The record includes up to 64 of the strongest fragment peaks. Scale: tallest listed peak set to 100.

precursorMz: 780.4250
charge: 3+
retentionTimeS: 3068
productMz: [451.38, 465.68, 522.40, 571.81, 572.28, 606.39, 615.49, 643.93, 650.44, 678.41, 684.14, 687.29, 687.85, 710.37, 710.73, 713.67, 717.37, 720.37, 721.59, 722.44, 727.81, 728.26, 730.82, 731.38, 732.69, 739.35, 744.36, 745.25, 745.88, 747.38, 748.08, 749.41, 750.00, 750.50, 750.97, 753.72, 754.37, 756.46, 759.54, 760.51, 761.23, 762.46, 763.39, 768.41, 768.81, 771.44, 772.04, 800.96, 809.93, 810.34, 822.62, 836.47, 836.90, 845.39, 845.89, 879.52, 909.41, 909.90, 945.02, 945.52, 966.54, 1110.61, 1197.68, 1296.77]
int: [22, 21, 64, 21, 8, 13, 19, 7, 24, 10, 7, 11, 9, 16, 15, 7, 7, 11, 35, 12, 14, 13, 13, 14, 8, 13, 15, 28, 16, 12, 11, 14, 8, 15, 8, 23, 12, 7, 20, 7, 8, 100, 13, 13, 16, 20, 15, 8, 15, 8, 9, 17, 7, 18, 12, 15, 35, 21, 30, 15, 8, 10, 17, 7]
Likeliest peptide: (+304.21)-TMGHAGAIVSGSSGTAQAK(+304.21) (prob. 99%)
Modified residues: a TMTpro tag on the N-terminus and a TMTpro tag on K19
Molecular formula: C86[13C]14H169N25[15N]4O32S
Calculated mass: 2338.2560 Da
Precursor mass error: -1.2 ppm
Explained intensity: 47%
Protein match: Succinate--CoA ligase [ADP-forming] subunit alpha (sucD, A0A291QEC2)
Measured neutral mass: 2338.253 Da
Order not fixed by the main ion series: T1-H4, A5-I8
Fragment ions: 451.38 (y1), 522.40 (y2), 650.44 (y3), 721.59 (y4), 822.62 (y5), 879.52 (y6), 966.54 (y7), 1110.61 (y9), 1197.68 (y10), 1296.77 (y11), 731.38 (b4), 571.81 (b9^2), 615.49 (b10^2), 643.93 (b11^2), 687.85 (b12^2), 730.82 (b13^2), 759.54 (b14^2), 809.93 (b15^2), 845.39 (b16^2), 909.41 (b17^2), 945.02 (b18^2), 606.39 (b10-H2O^2), 678.41 (b12-H2O^2), 750.50 (b14-H2O^2), 800.96 (b15-H2O^2), 836.47 (b16-H2O^2), 722.44 (y4 isotope)

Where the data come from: The sample was taken from Streptomyces formicae. The sample: material: whole-cell biomass; medium: SFM agar; time: 5 days growth. Protein cleavage by trypsin. Acquired on Orbitrap Eclipse with CID. Low-resolution MS/MS; allow 0.5 m/z on fragment masses.